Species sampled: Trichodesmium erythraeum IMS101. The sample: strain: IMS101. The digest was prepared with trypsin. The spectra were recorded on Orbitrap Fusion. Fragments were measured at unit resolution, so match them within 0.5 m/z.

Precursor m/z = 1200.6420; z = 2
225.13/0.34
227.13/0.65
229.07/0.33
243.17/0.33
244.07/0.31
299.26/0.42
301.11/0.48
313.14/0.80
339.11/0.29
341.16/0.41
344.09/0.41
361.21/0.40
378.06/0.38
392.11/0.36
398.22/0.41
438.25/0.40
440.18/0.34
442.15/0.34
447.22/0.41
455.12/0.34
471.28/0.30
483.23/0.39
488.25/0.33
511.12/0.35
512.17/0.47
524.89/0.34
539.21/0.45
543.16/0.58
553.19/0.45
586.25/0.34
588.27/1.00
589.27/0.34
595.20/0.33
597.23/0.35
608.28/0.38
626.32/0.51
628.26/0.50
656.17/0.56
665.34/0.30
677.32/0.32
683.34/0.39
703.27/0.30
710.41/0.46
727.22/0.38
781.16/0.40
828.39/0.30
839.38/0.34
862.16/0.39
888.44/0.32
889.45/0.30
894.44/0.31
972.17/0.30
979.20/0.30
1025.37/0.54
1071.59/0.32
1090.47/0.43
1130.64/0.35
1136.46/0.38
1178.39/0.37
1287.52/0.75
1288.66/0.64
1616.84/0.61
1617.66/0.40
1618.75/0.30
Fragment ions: 588.27 (y5), 703.27 (y6), 1287.52 (y12), 1616.84 (y15), 313.14 (b3), 483.23 (y4-H2O), 471.28 (a4), 972.17 (a9), 589.27 (y5+i), 1288.66 (y12+i), 1617.66 (y15+i)
Call: LQAWTAISEIGTIEALDSLVNR (low, 60%)
Measured neutral mass: 2399.269 Da